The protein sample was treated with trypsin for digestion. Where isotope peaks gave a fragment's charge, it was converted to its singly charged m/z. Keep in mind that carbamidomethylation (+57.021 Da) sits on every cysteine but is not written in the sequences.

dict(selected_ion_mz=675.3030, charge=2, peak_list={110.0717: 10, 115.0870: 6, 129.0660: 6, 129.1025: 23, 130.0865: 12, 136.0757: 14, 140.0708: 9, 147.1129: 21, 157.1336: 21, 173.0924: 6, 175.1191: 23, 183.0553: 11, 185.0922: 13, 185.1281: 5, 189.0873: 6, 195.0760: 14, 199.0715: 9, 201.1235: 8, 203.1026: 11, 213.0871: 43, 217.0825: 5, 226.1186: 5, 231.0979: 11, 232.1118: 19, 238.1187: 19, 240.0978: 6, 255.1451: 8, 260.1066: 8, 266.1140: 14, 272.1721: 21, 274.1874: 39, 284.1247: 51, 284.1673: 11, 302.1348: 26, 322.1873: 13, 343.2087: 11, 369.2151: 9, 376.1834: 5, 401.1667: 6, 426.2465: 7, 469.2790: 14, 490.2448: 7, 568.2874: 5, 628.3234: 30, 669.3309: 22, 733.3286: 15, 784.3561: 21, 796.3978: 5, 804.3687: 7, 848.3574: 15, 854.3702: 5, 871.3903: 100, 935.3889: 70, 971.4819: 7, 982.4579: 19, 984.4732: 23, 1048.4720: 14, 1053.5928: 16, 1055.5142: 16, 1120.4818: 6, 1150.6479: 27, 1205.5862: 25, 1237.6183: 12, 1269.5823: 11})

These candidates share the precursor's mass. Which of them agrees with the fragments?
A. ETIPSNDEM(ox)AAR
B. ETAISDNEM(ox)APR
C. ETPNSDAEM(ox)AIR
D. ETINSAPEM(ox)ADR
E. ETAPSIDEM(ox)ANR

ETAISDNEM(ox)APR, listed as B. Looking at matched b and y ions, we get 2 for A, 10 for B, 2 for C, 2 for D and 4 for E.

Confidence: firm, 99%
Labelled peaks: 175.1191 (y(1)+), 272.1721 (y(2)+), 343.2087 (y(3)+), 490.2448 (y(4)+), 733.3286 (y(6)+), 848.3574 (y(7)+), 935.3889 (y(8)+), 1048.4720 (y(9)+), 231.0979 (b(2)+), 302.1348 (b(3)+), 255.1451 (y(2)-NH3+), 426.2465 (y(4)-CH4SO+), 669.3309 (y(6)-CH4SO+), 784.3561 (y(7)-CH4SO+), 871.3903 (y(8)-CH4SO+), 984.4732 (y(9)-CH4SO+), 1055.5142 (y(10)-CH4SO+), 213.0871 (b(2)-H2O+), 284.1247 (b(3)-H2O+), 203.1026 (a(2)+)